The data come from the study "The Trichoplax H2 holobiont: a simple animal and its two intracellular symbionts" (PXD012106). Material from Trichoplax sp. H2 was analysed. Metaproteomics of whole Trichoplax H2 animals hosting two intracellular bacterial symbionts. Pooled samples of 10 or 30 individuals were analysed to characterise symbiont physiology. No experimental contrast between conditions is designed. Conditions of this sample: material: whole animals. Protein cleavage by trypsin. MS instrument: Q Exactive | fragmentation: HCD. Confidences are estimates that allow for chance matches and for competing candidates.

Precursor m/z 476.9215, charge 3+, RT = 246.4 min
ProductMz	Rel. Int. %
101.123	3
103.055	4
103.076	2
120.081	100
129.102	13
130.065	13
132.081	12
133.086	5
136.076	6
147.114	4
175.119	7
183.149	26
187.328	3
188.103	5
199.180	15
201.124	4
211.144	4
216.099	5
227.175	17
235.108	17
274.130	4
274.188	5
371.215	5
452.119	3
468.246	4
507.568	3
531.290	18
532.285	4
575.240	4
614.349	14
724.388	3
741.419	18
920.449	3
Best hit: DFNTPLPIQEVR (prob. 90%)
Mods: none; Monoisotopic mass: 1427.7409 Da; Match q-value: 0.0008; Protein match: Fatty acid synthase (TRIADDRAFT_31339, B3S912); Position in protein: 2198-2209; Order not fixed by the main ion series: D1-P5, P7-I8, Q9-E10
Peaks accounted for:
120.081: F immonium
175.119: y1
183.149: internal PL-CO
188.103: internal NT-CO
211.144: internal PL
216.099: internal NT
235.108: a2
274.188: y2
371.215: y6++
468.246: internal PIQE
531.290: y4
575.240: b5
724.388: y6-NH3
741.419: y6